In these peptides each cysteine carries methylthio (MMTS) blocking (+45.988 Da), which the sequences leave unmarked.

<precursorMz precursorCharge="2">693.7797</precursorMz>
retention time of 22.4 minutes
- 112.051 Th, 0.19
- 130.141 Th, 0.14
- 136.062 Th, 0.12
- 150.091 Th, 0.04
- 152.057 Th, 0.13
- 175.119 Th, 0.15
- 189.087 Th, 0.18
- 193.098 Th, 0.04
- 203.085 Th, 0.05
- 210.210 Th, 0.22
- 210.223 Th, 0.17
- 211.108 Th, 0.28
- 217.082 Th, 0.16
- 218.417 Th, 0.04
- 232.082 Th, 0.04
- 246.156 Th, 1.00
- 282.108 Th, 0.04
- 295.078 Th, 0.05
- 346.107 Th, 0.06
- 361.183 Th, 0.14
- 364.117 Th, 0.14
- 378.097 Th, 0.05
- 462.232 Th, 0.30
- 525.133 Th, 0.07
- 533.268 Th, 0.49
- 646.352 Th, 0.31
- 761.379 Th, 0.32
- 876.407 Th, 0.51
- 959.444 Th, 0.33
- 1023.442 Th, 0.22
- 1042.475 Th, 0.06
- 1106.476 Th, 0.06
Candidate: SEM(ox)M(ox)DDLATDAR (high, 99%)
Formula: C52H87N15O25S2
Calculated monoisotopic mass: 1385.5439 Da
Backbone bonds with an ion: 10 of 11
Protein: FAD-linked sulfhydryl oxidase ALR (GFER, P55789)
Protein positions: 24-35
Observed mass: 1385.545 Da
Ion assignments: y1+ (175.12), a2+ (189.09), b2+ (217.08), y2+ (246.16), int. M(ox)M(ox) (295.08), b3-H2O+ (346.11), y3+ (361.18), b3+ (364.12), int. M(ox)DD (378.10), y4+ (462.23), int. M(ox)M(ox)DD (525.13), y5+ (533.27), y6+ (646.35), y7+ (761.38), y8+ (876.41), y9-CH4SO+ (959.44), y9+ (1023.44), y10-CH4SO+ (1106.48)

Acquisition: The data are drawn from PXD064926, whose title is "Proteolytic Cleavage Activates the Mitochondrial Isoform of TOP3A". Origin (species): Homo sapiens. The enzyme used for digestion was trypsin. Note that fragmentation was by HCD.